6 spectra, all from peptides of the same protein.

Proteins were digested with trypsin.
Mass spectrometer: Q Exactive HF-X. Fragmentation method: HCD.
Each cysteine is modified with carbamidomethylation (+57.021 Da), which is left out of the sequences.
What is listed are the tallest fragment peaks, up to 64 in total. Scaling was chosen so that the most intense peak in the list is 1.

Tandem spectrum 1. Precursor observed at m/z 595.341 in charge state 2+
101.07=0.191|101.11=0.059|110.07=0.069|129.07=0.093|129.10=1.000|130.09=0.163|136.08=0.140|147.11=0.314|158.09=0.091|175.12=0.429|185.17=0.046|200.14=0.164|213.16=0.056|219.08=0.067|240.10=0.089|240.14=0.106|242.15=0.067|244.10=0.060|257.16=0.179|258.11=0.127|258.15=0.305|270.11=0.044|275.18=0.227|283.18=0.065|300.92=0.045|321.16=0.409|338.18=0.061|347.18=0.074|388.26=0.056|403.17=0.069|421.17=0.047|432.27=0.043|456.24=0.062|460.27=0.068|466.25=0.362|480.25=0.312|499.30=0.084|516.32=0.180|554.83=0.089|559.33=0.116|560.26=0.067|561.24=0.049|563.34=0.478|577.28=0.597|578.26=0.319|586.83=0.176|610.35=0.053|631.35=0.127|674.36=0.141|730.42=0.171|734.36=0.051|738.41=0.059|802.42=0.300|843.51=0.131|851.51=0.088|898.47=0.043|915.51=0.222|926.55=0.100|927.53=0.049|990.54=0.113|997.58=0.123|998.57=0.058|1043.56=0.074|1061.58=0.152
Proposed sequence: KAM[+15.9949]IVDQIQK (confidence 99%)
Annotation:
101.07=0.191 Imm-Q|101.11=0.059 a1|110.07=0.069 ?|129.07=0.093 ?|129.10=1.000 y1-H2O|130.09=0.163 y1-NH3|136.08=0.140 ?|147.11=0.314 y1|158.09=0.091 ?|175.12=0.429 ?|185.17=0.046 ?|200.14=0.164 b2|213.16=0.056 ?|219.08=0.067 ?|240.10=0.089 ?|240.14=0.106 ?|242.15=0.067 ?|244.10=0.060 ?|257.16=0.179 y2-H2O|258.11=0.127 ?|258.15=0.305 y2-NH3|270.11=0.044 ?|275.18=0.227 y2|283.18=0.065 b3-CH4SO|300.92=0.045 ?|321.16=0.409 ?|338.18=0.061 ?|347.18=0.074 b3|388.26=0.056 y3|403.17=0.069 ?|421.17=0.047 ?|432.27=0.043 a4|456.24=0.062 ?|460.27=0.068 b4|466.25=0.362 ?|480.25=0.312 ?|499.30=0.084 y4-NH3|516.32=0.180 y4|554.83=0.089 ?|559.33=0.116 b5|560.26=0.067 ?|561.24=0.049 ?|563.34=0.478 prec-CH4SO++|577.28=0.597 ?|578.26=0.319 ?|586.83=0.176 prec-NH3++|610.35=0.053 ?|631.35=0.127 y5|674.36=0.141 b6|730.42=0.171 y6|734.36=0.051 ?|738.41=0.059 ?|802.42=0.300 b7|843.51=0.131 y7|851.51=0.088 b8-CH4SO|898.47=0.043 b8-NH3|915.51=0.222 b8|926.55=0.100 y8-CH4SO|927.53=0.049 ?|990.54=0.113 y8|997.58=0.123 y9-CH4SO|998.57=0.058 ?|1043.56=0.074 b9|1061.58=0.152 y9

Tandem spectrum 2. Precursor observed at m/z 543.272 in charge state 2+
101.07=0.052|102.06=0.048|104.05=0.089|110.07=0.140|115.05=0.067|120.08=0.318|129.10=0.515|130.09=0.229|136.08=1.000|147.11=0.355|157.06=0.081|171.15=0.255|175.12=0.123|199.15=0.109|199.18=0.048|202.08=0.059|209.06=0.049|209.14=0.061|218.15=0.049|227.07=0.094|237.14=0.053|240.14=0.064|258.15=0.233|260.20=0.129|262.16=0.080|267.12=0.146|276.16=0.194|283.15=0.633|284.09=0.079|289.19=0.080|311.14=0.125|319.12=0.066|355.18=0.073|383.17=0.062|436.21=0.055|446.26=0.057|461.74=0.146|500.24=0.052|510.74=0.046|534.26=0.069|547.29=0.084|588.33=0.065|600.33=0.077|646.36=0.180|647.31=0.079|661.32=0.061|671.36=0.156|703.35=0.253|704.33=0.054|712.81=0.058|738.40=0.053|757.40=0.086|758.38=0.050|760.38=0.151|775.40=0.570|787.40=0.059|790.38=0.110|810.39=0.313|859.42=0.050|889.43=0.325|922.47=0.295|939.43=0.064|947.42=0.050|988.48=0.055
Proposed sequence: YFEVRDEK (confidence 99%)
Annotation:
101.07=0.052 ?|102.06=0.048 Imm-E|104.05=0.089 ?|110.07=0.140 ?|115.05=0.067 ?|120.08=0.318 Imm-F|129.10=0.515 y1-H2O|130.09=0.229 y1-NH3|136.08=1.000 Imm-Y|147.11=0.355 y1|157.06=0.081 ?|171.15=0.255 ?|175.12=0.123 ?|199.15=0.109 ?|199.18=0.048 ?|202.08=0.059 ?|209.06=0.049 ?|209.14=0.061 ?|218.15=0.049 ?|227.07=0.094 ?|237.14=0.053 ?|240.14=0.064 ?|258.15=0.233 y2-H2O|260.20=0.129 ?|262.16=0.080 ?|267.12=0.146 ?|276.16=0.194 y2|283.15=0.633 a2|284.09=0.079 ?|289.19=0.080 ?|311.14=0.125 b2|319.12=0.066 ?|355.18=0.073 ?|383.17=0.062 ?|436.21=0.055 ?|446.26=0.057 ?|461.74=0.146 y7++|500.24=0.052 ?|510.74=0.046 ?|534.26=0.069 ?|547.29=0.084 y4|588.33=0.065 ?|600.33=0.077 ?|646.36=0.180 y5|647.31=0.079 ?|661.32=0.061 ?|671.36=0.156 ?|703.35=0.253 ?|704.33=0.054 ?|712.81=0.058 ?|738.40=0.053 ?|757.40=0.086 ?|758.38=0.050 y6-NH3|760.38=0.151 ?|775.40=0.570 y6|787.40=0.059 ?|790.38=0.110 ?|810.39=0.313 b6|859.42=0.050 ?|889.43=0.325 ?|922.47=0.295 y7|939.43=0.064 b7|947.42=0.050 ?|988.48=0.055 ?

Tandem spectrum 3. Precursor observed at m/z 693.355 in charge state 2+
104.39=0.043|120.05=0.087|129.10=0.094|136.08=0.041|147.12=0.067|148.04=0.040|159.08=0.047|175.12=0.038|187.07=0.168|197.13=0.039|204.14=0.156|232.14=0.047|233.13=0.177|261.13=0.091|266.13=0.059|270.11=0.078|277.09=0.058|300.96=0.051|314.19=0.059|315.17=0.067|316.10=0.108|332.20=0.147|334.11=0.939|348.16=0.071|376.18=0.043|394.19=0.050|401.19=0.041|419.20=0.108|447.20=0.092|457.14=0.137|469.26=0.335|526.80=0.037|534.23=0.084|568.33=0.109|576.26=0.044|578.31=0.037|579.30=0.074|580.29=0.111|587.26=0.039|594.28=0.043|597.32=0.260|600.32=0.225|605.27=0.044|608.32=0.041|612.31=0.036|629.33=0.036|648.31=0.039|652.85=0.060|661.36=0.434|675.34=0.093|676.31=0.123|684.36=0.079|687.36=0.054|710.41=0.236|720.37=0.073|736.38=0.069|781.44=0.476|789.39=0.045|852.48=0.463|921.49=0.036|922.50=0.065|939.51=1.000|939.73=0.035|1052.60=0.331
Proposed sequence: GEM[+15.9949]ISAAIQHQGK (confidence 99%)
Annotation:
104.39=0.043 ?|120.05=0.087 ?|129.10=0.094 y1-H2O|136.08=0.041 ?|147.12=0.067 y1|148.04=0.040 ?|159.08=0.047 a2|175.12=0.038 ?|187.07=0.168 b2|197.13=0.039 ?|204.14=0.156 y2|232.14=0.047 ?|233.13=0.177 int. M[+15.9949]I-CO|261.13=0.091 int. M[+15.9949]I|266.13=0.059 int. QH|270.11=0.078 b3-CH4SO|277.09=0.058 int. EM[+15.9949]|300.96=0.051 ?|314.19=0.059 y3-H2O|315.17=0.067 y3-NH3|316.10=0.108 b3-H2O|332.20=0.147 y3|334.11=0.939 b3|348.16=0.071 int. M[+15.9949]IS|376.18=0.043 ?|394.19=0.050 int. QHQ|401.19=0.041 ?|419.20=0.108 a4|447.20=0.092 b4|457.14=0.137 ?|469.26=0.335 y4|526.80=0.037 y10++|534.23=0.084 b5|568.33=0.109 y11-CH4SO++|576.26=0.044 ?|578.31=0.037 ?|579.30=0.074 ?|580.29=0.111 y5-NH3|587.26=0.039 b6-H2O|594.28=0.043 ?|597.32=0.260 y5|600.32=0.225 y11++|605.27=0.044 b6|608.32=0.041 ?|612.31=0.036 b7-CH4SO|629.33=0.036 ?|648.31=0.039 a7|652.85=0.060 ?|661.36=0.434 prec-CH4SO++|675.34=0.093 ?|676.31=0.123 b7|684.36=0.079 prec-H2O++|687.36=0.054 ?|710.41=0.236 y6|720.37=0.073 ?|736.38=0.069 ?|781.44=0.476 y7|789.39=0.045 b8|852.48=0.463 y8|921.49=0.036 ?|922.50=0.065 ?|939.51=1.000 y9|939.73=0.035 ?|1052.60=0.331 y10

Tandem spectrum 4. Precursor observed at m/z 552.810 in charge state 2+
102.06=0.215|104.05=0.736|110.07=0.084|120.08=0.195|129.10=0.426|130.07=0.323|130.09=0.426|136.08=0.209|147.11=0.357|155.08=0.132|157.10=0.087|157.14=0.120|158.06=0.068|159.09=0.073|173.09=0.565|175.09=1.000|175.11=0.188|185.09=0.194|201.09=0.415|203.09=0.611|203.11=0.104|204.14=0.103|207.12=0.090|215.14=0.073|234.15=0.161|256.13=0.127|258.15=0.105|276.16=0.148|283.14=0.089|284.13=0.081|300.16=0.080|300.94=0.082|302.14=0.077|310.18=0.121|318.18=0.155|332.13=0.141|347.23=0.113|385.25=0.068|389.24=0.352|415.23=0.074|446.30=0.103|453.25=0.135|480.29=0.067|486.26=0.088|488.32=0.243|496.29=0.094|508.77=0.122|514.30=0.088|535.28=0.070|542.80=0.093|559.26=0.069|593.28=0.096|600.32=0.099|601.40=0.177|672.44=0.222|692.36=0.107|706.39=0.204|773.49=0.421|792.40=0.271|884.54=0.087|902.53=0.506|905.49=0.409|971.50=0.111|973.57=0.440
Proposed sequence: MAETALVLEK (confidence 99%)
Annotation:
102.06=0.215 Imm-E|104.05=0.736 Imm-M|110.07=0.084 ?|120.08=0.195 ?|129.10=0.426 y1-H2O|130.07=0.323 ?|130.09=0.426 y1-NH3|136.08=0.209 ?|147.11=0.357 y1|155.08=0.132 int. TA-H2O|157.10=0.087 ?|157.14=0.120 ?|158.06=0.068 ?|159.09=0.073 ?|173.09=0.565 int. TA|175.09=1.000 a2|175.11=0.188 ?|185.09=0.194 ?|201.09=0.415 int. AE|203.09=0.611 b2|203.11=0.104 ?|204.14=0.103 ?|207.12=0.090 ?|215.14=0.073 ?|234.15=0.161 ?|256.13=0.127 ?|258.15=0.105 y2-H2O|276.16=0.148 y2|283.14=0.089 ?|284.13=0.081 int. AET-H2O|300.16=0.080 ?|300.94=0.082 ?|302.14=0.077 int. AET|310.18=0.121 ?|318.18=0.155 ?|332.13=0.141 b3|347.23=0.113 ?|385.25=0.068 int. TALV|389.24=0.352 y3|415.23=0.074 ?|446.30=0.103 ?|453.25=0.135 ?|480.29=0.067 ?|486.26=0.088 ?|488.32=0.243 y4|496.29=0.094 ?|508.77=0.122 ?|514.30=0.088 ?|535.28=0.070 ?|542.80=0.093 ?|559.26=0.069 ?|593.28=0.096 ?|600.32=0.099 ?|601.40=0.177 y5|672.44=0.222 y6|692.36=0.107 ?|706.39=0.204 ?|773.49=0.421 y7|792.40=0.271 ?|884.54=0.087 ?|902.53=0.506 y8|905.49=0.409 ?|971.50=0.111 ?|973.57=0.440 y9

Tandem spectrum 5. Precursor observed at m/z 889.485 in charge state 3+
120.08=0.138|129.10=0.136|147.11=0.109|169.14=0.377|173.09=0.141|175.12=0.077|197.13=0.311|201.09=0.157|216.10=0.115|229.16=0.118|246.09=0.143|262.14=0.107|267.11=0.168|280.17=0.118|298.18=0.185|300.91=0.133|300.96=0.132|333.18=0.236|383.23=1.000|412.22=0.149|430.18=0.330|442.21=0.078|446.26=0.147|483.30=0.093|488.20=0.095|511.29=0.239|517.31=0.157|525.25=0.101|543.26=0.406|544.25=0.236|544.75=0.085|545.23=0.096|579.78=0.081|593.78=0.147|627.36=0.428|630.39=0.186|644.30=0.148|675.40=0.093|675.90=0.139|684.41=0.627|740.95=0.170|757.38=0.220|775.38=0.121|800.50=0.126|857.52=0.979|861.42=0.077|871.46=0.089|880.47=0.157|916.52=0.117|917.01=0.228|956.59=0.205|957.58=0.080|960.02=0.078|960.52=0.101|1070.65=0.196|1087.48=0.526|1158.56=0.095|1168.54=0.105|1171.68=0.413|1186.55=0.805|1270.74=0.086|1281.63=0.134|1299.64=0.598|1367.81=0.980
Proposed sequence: EHYLPTSSDGVLPVTNVGAVLAIADK (confidence 99%)
Annotation:
120.08=0.138 ?|129.10=0.136 y1-H2O|147.11=0.109 y1|169.14=0.377 int. PV-CO|173.09=0.141 ?|175.12=0.077 ?|197.13=0.311 int. PV|201.09=0.157 ?|216.10=0.115 int. TN|229.16=0.118 ?|246.09=0.143 ?|262.14=0.107 y2|267.11=0.168 b2|280.17=0.118 int. PVT-H2O|298.18=0.185 int. PVT|300.91=0.133 ?|300.96=0.132 ?|333.18=0.236 y3|383.23=1.000 ?|412.22=0.149 int. PVTN|430.18=0.330 b3|442.21=0.078 ?|446.26=0.147 y4|483.30=0.093 ?|488.20=0.095 int. PTSSD|511.29=0.239 int. PVTNV|517.31=0.157 y5|525.25=0.101 b4-H2O|543.26=0.406 b4|544.25=0.236 ?|544.75=0.085 ?|545.23=0.096 ?|579.78=0.081 ?|593.78=0.147 b11++|627.36=0.428 ?|630.39=0.186 y6|644.30=0.148 ?|675.40=0.093 y14-H2O++|675.90=0.139 y14-NH3++|684.41=0.627 y14++|740.95=0.170 y15++|757.38=0.220 ?|775.38=0.121 ?|800.50=0.126 y8|857.52=0.979 y9|861.42=0.077 ?|871.46=0.089 ?|880.47=0.157 ?|916.52=0.117 ?|917.01=0.228 ?|956.59=0.205 y10|957.58=0.080 ?|960.02=0.078 ?|960.52=0.101 ?|1070.65=0.196 y11|1087.48=0.526 b10|1158.56=0.095 a11|1168.54=0.105 b11-H2O|1171.68=0.413 y12|1186.55=0.805 b11|1270.74=0.086 ?|1281.63=0.134 b12-H2O|1299.64=0.598 b12|1367.81=0.980 y14

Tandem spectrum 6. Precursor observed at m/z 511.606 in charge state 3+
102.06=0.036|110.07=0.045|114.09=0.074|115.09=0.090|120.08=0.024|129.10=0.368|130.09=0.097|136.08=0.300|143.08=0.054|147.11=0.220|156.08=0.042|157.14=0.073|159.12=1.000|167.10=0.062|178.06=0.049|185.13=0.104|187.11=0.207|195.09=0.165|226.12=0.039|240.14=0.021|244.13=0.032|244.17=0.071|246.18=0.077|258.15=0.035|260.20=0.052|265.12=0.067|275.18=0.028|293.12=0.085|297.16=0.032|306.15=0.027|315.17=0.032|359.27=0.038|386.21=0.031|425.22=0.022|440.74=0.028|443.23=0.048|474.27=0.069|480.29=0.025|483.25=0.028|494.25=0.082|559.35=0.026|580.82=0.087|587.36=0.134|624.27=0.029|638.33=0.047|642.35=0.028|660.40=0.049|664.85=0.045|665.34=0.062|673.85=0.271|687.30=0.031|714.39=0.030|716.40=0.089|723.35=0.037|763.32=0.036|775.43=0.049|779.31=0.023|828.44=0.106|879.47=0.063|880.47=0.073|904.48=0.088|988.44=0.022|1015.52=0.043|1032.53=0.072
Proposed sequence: SVADKQEDTAEIVK (confidence 99%)
Annotation:
102.06=0.036 Imm-E|110.07=0.045 ?|114.09=0.074 ?|115.09=0.090 ?|120.08=0.024 ?|129.10=0.368 y1-H2O|130.09=0.097 y1-NH3|136.08=0.300 ?|143.08=0.054 ?|147.11=0.220 y1|156.08=0.042 ?|157.14=0.073 ?|159.12=1.000 a2|167.10=0.062 ?|178.06=0.049 ?|185.13=0.104 ?|187.11=0.207 b2|195.09=0.165 ?|226.12=0.039 ?|240.14=0.021 b3-H2O|244.13=0.032 int. DK|244.17=0.071 ?|246.18=0.077 y2|258.15=0.035 b3|260.20=0.052 ?|265.12=0.067 ?|275.18=0.028 ?|293.12=0.085 ?|297.16=0.032 ?|306.15=0.027 ?|315.17=0.032 b6++|359.27=0.038 y3|386.21=0.031 int. KQE|425.22=0.022 ?|440.74=0.028 ?|443.23=0.048 int. ADKQ|474.27=0.069 ?|480.29=0.025 ?|483.25=0.028 ?|494.25=0.082 ?|559.35=0.026 y5|580.82=0.087 y10++|587.36=0.134 ?|624.27=0.029 ?|638.33=0.047 y11++|642.35=0.028 ?|660.40=0.049 y6|664.85=0.045 y12-H2O++|665.34=0.062 y12-NH3++|673.85=0.271 y12++|687.30=0.031 ?|714.39=0.030 ?|716.40=0.089 ?|723.35=0.037 ?|763.32=0.036 ?|775.43=0.049 y7|779.31=0.023 ?|828.44=0.106 ?|879.47=0.063 ?|880.47=0.073 ?|904.48=0.088 y8|988.44=0.022 ?|1015.52=0.043 y9-NH3|1032.53=0.072 y9
Probable co-eluting peptide: AAYELAQQK [z=2] - b2 143.08, y2 275.18, b3 306.15, y4 474.27, y5 587.36, y6 716.40, y7 879.47

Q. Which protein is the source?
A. Glycine--tRNA ligase beta subunit (glyS, A0AAW9K0B3, Carnobacterium maltaromaticum).

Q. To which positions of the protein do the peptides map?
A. SVADKQEDTAEIVK (59-72), KAMIVDQIQK (219-228), YFEVRDEK (283-290), EHYLPTSSDGVLPVTNVGAVLAIADK (431-456), GEMISAAIQHQGK (504-516), MAETALVLEK (564-573).

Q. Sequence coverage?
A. The sequence coverage is 81 of 694 residues, equal to 12%.